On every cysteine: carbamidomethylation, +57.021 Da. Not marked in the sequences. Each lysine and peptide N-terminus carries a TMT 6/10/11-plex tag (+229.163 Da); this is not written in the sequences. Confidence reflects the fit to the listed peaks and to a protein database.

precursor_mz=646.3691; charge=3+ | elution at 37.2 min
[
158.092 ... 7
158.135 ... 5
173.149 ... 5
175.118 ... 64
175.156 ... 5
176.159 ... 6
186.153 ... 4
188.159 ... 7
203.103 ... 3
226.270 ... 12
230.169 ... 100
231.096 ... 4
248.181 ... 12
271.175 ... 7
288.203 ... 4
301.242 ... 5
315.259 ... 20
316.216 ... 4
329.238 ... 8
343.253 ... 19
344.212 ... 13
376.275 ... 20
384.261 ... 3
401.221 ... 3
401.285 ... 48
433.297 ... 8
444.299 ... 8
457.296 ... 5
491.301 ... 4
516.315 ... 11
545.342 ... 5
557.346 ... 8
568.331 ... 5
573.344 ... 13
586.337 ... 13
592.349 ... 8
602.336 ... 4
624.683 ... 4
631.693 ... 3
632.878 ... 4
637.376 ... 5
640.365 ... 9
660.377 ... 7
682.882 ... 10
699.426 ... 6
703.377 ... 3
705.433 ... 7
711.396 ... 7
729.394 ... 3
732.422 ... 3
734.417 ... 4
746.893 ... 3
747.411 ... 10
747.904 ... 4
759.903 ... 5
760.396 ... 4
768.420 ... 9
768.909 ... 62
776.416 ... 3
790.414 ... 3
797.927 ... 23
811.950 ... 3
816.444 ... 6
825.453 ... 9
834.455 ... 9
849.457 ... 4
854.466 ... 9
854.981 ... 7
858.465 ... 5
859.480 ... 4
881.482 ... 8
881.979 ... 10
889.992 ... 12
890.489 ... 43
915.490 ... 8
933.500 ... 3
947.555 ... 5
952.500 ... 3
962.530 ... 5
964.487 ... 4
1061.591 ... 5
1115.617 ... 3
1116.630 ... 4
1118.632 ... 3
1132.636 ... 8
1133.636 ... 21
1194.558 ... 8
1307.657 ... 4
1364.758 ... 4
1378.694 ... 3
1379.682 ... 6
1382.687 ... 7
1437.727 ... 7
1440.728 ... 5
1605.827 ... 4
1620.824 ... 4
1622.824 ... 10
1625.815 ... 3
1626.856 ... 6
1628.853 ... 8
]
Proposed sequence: ITESSSTKEDLLR
Confidence: 0.99
Share of listed intensity explained: 49% | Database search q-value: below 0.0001 | Organism: Homo sapiens | Observed mass: 1936.085 Da | Residues the ladder does not order: S6-E9
Fragment matches: 175.118 y1 +R, 288.203 y2 +L, 401.285 y3 +L, 516.315 y4 +D, 1364.758 y10, 682.882 y10^2, 797.927 y12^2 +TE, 343.253 b1 +I, 444.299 b2 +T, 573.344 b3 +E, 660.377 b4 +S, 747.411 b5 +S, 711.396 b9^2, 768.909 b10^2 +D, 825.453 b11^2 +L, 158.092 y1-17, 271.175 y2-17, 384.261 y3-17, 729.394 b5-18, 759.903 b10-18^2, 760.396 b10-17^2, 315.259 a1, 640.365 precursor-18^3, 203.103 TE-28 internal, 231.096 TE internal, 602.336 KED internal, 703.377 TKED internal, 230.169 tag ion

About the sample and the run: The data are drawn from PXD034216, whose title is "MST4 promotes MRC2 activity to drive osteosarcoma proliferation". Sample: Homo sapiens. Cell pellets lysed in SDT buffer, FASP trypsin digestion, TMT 6-plex labelling, high-pH reverse-phase fractionation, nanoLC C18 separation, Orbitrap data-dependent top10 HCD acquisition in positive mode. Sample details: strain: SaOS-2; material: osteosarcoma cells; tmt mix: MST4 overexpression and empty vector control, three replicates each. Cleavage enzyme: trypsin. The measurements used Orbitrap Fusion as the mass spectrometer and HCD for fragmentation.